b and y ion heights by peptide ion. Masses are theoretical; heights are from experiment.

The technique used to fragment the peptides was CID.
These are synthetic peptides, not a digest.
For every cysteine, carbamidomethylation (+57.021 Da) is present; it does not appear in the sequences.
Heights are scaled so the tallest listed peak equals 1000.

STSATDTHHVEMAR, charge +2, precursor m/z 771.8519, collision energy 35
246.156: 24 y(2)
276.119: 3 b(3)
347.156: 18 b(4)
377.197: 218 y(3)
401.172: 8 b(8)^2
440.216: 56 y(7)^2
448.204: 40 b(5)
490.740: 136 y(8)^2
506.239: 336 y(4)
519.236: 11 b(10)^2
548.254: 106 y(9)^2
563.231: 98 b(6)
583.757: 27 b(11)^2
598.777: 153 y(10)^2
605.308: 432 y(5)
634.296: 126 y(11)^2
649.278: 30 b(12)^2
677.812: 607 y(12)^2
684.796: 56 b(13)^2
728.336: 101 y(13)^2
742.366: 1000 y(6)
801.337: 151 b(8)
879.425: 406 y(7)
938.396: 261 b(9)
980.473: 614 y(8)
1037.465: 259 b(10)
1095.500: 273 y(9)
1166.507: 131 b(11)
1196.548: 170 y(10)
1267.585: 77 y(11)
1297.548: 49 b(12)
1354.617: 43 y(12)
1368.585: 115 b(13)

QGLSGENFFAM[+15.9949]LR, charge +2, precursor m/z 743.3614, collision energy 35
288.203: 238 y(2)
299.171: 142 b(3)
386.203: 40 b(4)
400.710: 12 y(6)^2
435.238: 318 y(3)
443.225: 34 b(5)
506.276: 784 y(4)
522.253: 10 y(8)^2
550.763: 44 y(9)^2
572.267: 115 b(6)
594.279: 213 y(10)^2
650.821: 257 y(11)^2
653.344: 1000 y(5)
679.332: 179 y(12)^2
686.310: 115 b(7)
800.412: 489 y(6)
833.379: 84 b(8)
914.455: 674 y(7)
980.447: 102 b(9)
1043.498: 154 y(8)
1051.484: 69 b(10)
1100.519: 412 y(9)
1187.551: 536 y(10)
1198.520: 70 b(11)
1300.635: 91 y(11)
1311.604: 143 b(12)
1357.657: 40 y(12)

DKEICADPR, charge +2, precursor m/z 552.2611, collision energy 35
175.119: 41 y(1)
244.129: 6 b(2)
272.172: 793 y(2)
309.637: 1 y(5)^2
359.165: 1 b(6)^2
366.179: 1 y(6)^2
373.172: 11 b(3)
387.199: 3 y(3)
416.679: 1 b(7)^2
458.236: 5 y(4)
465.205: 1 b(8)^2
486.256: 17 b(4)
494.748: 21 y(8)^2
618.266: 19 y(5)
646.286: 6 b(5)
717.324: 18 b(6)
731.350: 19 y(6)
832.351: 1000 b(7)
860.393: 27 y(7)
929.403: 1 b(8)
988.488: 1 y(8)

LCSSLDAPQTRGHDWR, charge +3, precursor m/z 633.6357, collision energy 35
181.103: 1 y(2)^2
238.616: 1 y(3)^2
274.122: 61 b(2)
307.146: 1 y(4)^2
335.656: 1 y(5)^2
361.154: 197 b(3)
361.198: 197 y(2)
413.707: 4 y(6)^2
448.186: 8 b(4)
464.231: 4 y(7)^2
476.225: 5 y(3)
528.260: 7 y(8)^2
561.270: 19 b(5)
576.786: 71 y(9)^2
612.305: 246 y(10)^2
613.284: 14 y(4)
615.301: 95 b(11)^2
643.812: 3 b(12)^2
669.819: 162 y(11)^2
670.306: 162 y(5)
676.297: 22 b(6)
712.341: 5 b(13)^2
726.361: 71 y(12)^2
747.334: 16 b(7)
769.854: 425 b(14)^2
769.877: 425 y(13)^2
813.393: 1000 y(14)^2
826.407: 2 y(6)
844.387: 4 b(8)
862.894: 4 b(15)^2
893.408: 83 y(15)^2
927.454: 1 y(7)
972.445: 2 b(9)
1055.513: 1 y(8)
1073.493: 1 b(10)
1229.594: 1 b(11)
1286.616: 1 b(12)

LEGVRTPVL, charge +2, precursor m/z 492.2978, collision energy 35
231.170: 7 y(2)
243.134: 403 b(2)
293.190: 1 y(5)^2
300.155: 39 b(3)
328.223: 66 y(3)
328.690: 66 b(6)^2
371.235: 116 y(7)^2
377.216: 77 b(7)^2
399.224: 73 b(4)
426.751: 852 b(8)^2
429.271: 55 y(4)
435.756: 56 y(8)^2
555.325: 61 b(5)
585.372: 219 y(5)
656.373: 97 b(6)
684.440: 35 y(6)
741.462: 1000 y(7)
753.425: 49 b(7)
852.494: 252 b(8)
870.504: 46 y(8)

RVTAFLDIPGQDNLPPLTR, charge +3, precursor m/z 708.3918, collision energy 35
256.177: 3 b(2)
276.167: 52 y(2)
288.169: 8 b(5)^2
292.182: 135 y(5)^2
348.724: 11 y(6)^2
357.224: 8 b(3)
389.251: 11 y(3)
402.224: 19 b(7)^2
405.745: 11 y(7)^2
428.262: 20 b(4)
458.766: 40 b(8)^2
463.259: 13 y(8)^2
486.303: 63 y(4)
507.293: 15 b(9)^2
527.288: 25 y(9)^2
535.803: 21 b(10)^2
555.799: 17 y(10)^2
575.330: 45 b(5)
583.356: 556 y(5)
599.833: 70 b(11)^2
604.325: 1000 y(11)^2
657.346: 77 b(12)^2
660.867: 73 y(12)^2
688.414: 182 b(6)
696.440: 256 y(6)
714.367: 64 b(13)^2
718.381: 24 y(13)^2
770.910: 984 b(14)^2
803.441: 141 b(7)
810.483: 66 y(7)
819.436: 26 b(15)^2
848.457: 56 y(15)^2
867.962: 52 b(16)^2
883.975: 34 y(16)^2
916.525: 512 b(8)
924.504: 260 b(17)^2
925.510: 190 y(8)
934.499: 43 y(17)^2
975.028: 41 b(18)^2
1053.569: 7 y(9)
1070.599: 13 b(10)
1110.590: 18 y(10)
1198.658: 6 b(11)
1207.643: 61 y(11)
1313.685: 1 b(12)
1427.728: 2 b(13)
1540.812: 41 b(14)

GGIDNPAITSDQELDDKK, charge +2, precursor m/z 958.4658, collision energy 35
275.208: 23 y(2)
343.161: 15 b(4)
390.235: 60 y(3)
457.204: 28 b(5)
505.262: 49 y(4)
539.257: 7 y(9)^2
554.257: 12 b(6)
618.346: 62 y(5)
625.294: 72 b(7)
646.322: 13 y(11)^2
681.841: 21 y(12)^2
730.367: 251 y(13)^2
738.378: 247 b(8)
747.388: 54 y(6)
787.389: 566 y(14)^2
839.426: 87 b(9)
844.902: 129 y(15)^2
875.447: 209 y(7)
885.413: 17 b(17)^2
901.444: 28 y(16)^2
926.458: 68 b(10)
929.955: 28 y(17)^2
990.474: 88 y(8)
1041.485: 127 b(11)
1077.506: 306 y(9)
1169.543: 11 b(12)
1178.554: 1000 y(10)
1291.638: 240 y(11)
1298.586: 40 b(13)
1362.675: 93 y(12)
1411.670: 34 b(14)
1459.728: 378 y(13)
1526.697: 80 b(15)
1573.770: 20 y(14)
1641.724: 139 b(16)
1688.797: 9 y(15)
1769.819: 18 b(17)

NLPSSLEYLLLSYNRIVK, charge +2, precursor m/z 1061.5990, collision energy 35
325.187: 11 b(3)
359.265: 3 y(3)
412.219: 5 b(4)
499.251: 8 b(5)
515.366: 20 y(4)
553.340: 4 y(9)^2
609.882: 11 y(10)^2
612.335: 22 b(6)
629.409: 48 y(5)
691.414: 17 y(11)^2
741.378: 29 b(7)
755.935: 28 y(12)^2
792.473: 81 y(6)
812.477: 21 y(13)^2
855.993: 44 y(14)^2
879.505: 324 y(7)
882.470: 25 b(15)^2
899.509: 9 y(15)^2
904.441: 54 b(8)
939.012: 53 b(16)^2
948.035: 1000 y(16)^2
988.546: 41 b(17)^2
992.589: 217 y(8)
1004.578: 84 y(17)^2
1017.525: 116 b(9)
1105.673: 209 y(9)
1130.609: 82 b(10)
1218.757: 98 y(10)
1243.693: 73 b(11)
1330.725: 28 b(12)
1381.820: 160 y(11)
1493.789: 9 b(13)
1510.863: 92 y(12)
1607.832: 4 b(14)
1623.947: 27 y(13)
1710.979: 16 y(14)
1763.933: 17 b(15)
1798.011: 18 y(15)
1877.017: 49 b(16)
1895.064: 81 y(16)
1976.085: 31 b(17)

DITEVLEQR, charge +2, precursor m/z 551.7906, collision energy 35
175.119: 56 y(1)
229.118: 277 b(2)
303.178: 321 y(2)
322.690: 1 y(5)^2
330.166: 223 b(3)
387.211: 4 y(6)^2
432.220: 1000 y(3)
437.735: 680 y(7)^2
459.209: 365 b(4)
494.277: 29 y(8)^2
545.304: 936 y(4)
558.277: 177 b(5)
644.373: 599 y(5)
671.361: 755 b(6)
773.415: 317 y(6)
800.404: 245 b(7)
874.463: 968 y(7)
928.462: 127 b(8)